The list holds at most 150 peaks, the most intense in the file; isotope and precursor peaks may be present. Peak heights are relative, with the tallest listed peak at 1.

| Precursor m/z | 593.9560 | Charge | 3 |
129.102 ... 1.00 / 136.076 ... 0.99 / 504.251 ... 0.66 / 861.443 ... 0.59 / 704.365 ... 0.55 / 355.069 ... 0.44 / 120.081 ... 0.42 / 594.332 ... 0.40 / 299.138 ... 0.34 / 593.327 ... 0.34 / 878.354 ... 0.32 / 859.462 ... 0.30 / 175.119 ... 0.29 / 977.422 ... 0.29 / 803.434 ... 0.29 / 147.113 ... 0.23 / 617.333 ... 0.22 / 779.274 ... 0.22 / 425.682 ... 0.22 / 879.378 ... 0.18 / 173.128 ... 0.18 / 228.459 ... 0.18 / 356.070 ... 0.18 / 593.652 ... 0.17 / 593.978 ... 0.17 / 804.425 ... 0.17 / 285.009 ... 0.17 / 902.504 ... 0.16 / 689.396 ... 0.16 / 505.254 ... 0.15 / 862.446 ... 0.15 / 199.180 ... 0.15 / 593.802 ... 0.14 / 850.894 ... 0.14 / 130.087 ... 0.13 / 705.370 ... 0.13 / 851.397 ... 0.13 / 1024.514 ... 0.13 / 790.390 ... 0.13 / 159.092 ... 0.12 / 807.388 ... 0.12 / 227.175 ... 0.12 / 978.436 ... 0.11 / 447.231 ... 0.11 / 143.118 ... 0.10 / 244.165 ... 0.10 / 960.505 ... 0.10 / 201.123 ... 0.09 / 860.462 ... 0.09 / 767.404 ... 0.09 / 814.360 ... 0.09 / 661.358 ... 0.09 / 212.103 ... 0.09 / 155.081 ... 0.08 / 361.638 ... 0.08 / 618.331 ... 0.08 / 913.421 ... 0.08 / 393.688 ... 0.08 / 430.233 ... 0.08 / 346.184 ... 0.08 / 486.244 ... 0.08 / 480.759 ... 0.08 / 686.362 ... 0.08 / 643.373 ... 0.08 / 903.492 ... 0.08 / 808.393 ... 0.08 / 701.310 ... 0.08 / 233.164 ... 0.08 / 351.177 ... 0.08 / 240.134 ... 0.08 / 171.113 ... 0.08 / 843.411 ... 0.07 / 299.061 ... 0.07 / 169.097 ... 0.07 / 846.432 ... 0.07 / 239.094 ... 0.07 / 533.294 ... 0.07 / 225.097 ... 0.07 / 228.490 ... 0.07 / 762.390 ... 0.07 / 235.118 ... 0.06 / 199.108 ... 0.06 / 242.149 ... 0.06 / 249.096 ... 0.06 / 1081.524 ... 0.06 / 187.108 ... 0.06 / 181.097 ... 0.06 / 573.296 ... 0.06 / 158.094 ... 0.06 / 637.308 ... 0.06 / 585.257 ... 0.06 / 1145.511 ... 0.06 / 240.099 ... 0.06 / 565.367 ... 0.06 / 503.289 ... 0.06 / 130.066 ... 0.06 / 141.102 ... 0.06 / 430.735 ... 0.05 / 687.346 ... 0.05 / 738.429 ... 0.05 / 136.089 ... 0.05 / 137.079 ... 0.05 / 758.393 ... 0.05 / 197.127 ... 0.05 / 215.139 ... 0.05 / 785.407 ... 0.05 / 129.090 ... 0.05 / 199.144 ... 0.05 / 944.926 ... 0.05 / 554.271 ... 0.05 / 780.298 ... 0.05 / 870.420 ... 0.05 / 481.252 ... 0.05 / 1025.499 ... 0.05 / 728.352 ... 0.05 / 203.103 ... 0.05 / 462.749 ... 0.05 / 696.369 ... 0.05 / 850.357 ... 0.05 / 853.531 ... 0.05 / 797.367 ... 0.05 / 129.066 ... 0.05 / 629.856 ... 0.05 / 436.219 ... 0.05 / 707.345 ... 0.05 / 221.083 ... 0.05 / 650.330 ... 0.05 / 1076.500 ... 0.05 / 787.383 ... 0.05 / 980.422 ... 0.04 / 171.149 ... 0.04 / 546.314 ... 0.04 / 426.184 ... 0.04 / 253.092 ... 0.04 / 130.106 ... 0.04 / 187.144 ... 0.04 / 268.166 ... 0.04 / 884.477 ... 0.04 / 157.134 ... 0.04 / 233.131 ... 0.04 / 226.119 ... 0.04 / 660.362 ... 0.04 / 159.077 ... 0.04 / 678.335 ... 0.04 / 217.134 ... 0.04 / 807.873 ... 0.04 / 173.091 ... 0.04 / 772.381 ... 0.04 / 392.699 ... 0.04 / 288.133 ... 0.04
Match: KDSEDM(ox)GVVVSLGTGNR (firm)
PTMs: oxidation on M6; Mass error: -0.4 ppm; Matched intensity: 22%; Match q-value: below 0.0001; Measured neutral mass: 1778.846 Da; Stretches of unproven order: K1-M6, G7-V8, G15-N16
Assigned peaks: 158.094 = y1-NH3, 175.119 = y1, 226.119 = b2-H2O, 346.184 = y3, 361.638 = b6^2+, 447.231 = y4, 486.244 = y5-H2O, 504.251 = y5, 505.254 = y5 iso1, 617.333 = y6, 686.362 = y7-H2O, 687.346 = y7-NH3, 704.365 = y7, 705.370 = y7 iso1, 803.434 = y8, 814.360 = b8-CH4SO, 850.357 = a8, 878.354 = b8, 902.504 = y9, 913.421 = b9-CH4SO, 977.422 = b9, 1076.500 = b10, 1145.511 = b11-H2O

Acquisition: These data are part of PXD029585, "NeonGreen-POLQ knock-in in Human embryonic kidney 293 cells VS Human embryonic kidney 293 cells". Sample: Homo sapiens. Recorded for this sample: strain: HEK-293T; material: nuclear extract; extract: mNeonGreen-Trap immunoprecipitation. The proteins underwent trypsin digestion. The instrument was Orbitrap Exploris 480, and the fragmentation method was HCD.